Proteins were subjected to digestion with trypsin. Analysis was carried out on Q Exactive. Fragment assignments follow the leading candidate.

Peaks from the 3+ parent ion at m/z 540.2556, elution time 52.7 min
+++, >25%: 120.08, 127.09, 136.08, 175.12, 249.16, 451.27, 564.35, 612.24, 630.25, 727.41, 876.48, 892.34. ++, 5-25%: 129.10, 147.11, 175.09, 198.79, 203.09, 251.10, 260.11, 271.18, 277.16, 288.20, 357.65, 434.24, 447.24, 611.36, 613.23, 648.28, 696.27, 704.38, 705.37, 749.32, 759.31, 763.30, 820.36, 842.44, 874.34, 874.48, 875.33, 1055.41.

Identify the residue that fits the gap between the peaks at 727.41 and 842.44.
gap=115.03; residue=aspartate (D); residue mass=115.03

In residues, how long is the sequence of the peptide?
Residues: 12.

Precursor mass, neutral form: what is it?
Subtract 1.00728 from the m/z and multiply the result by 3: 1617.745 Da.

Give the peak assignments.
120.08,F immonium
136.08,Y immonium
175.12,y1
249.16,YI-CO internal
271.18,y2-NH3
277.16,YI internal
288.20,y2
434.24,y3-NH3
451.27,y3
564.35,y4
612.24,b5-H2O
613.23,b5-NH3
630.25,b5
727.41,y5
759.31,b6-H2O
842.44,y6
874.34,b7-H2O
875.33,b7-NH3
892.34,b7
1055.41,b8

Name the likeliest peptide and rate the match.
EDRDNFDYIYLR, probability 99%
Likely also present: AMGLSGIWNK [z=2] - y1 147.11, b2 203.09, b3 260.11, y3 447.24, y6 704.38, y8 874.48